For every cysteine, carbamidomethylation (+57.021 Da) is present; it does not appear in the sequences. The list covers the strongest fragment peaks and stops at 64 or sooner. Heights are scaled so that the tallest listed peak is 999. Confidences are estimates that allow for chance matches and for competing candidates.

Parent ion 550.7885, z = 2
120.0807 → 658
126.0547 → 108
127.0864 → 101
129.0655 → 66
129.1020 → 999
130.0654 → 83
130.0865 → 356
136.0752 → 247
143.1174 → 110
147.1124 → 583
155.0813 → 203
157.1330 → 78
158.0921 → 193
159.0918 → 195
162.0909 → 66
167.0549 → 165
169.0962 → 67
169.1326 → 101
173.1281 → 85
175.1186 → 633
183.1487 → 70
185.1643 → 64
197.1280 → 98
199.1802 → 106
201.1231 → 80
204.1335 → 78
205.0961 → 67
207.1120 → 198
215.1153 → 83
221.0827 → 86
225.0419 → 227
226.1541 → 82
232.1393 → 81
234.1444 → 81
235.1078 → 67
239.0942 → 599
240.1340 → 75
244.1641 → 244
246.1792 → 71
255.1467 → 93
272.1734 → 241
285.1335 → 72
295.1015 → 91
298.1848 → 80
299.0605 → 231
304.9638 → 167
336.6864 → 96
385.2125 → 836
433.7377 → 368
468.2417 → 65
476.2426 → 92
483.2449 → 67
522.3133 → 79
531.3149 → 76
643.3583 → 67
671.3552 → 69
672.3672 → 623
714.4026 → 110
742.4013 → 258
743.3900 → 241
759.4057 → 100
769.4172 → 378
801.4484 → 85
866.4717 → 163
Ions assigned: y1 147.1124; y2 234.1444; y5 476.2426; y7 672.3672; y7^2 336.6864; y8 769.4172; y8^2 385.2125; y9 866.4717; y9^2 433.7377; b2 235.1078; y1-H2O 129.1020; y1-NH3 130.0865; a2 207.1120; F immonium 120.0807
Rank 1: FSPPPVGGQSK (0.98)
Modified residues: none
Elemental formula: C50H77N13O15
Calculated mass: 1099.5662 Da
Precursor error: -3.4 ppm
Intensity explained: 45%
Bond coverage: 6 of 10
From protein: Protein TANC2 (Tanc2, A2A690)
Precursor neutral mass: 1099.562 Da
Order not fixed by the main ion series: F1-S2, P5-V6, G7-Q9

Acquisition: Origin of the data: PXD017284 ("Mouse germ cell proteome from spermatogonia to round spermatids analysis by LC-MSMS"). Organism: Mus musculus. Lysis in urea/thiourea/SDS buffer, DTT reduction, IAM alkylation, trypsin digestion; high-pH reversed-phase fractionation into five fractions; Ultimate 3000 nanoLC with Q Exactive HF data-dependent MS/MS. Proteolysis: trypsin. Instrument: Q Exactive HF (fragmentation by HCD).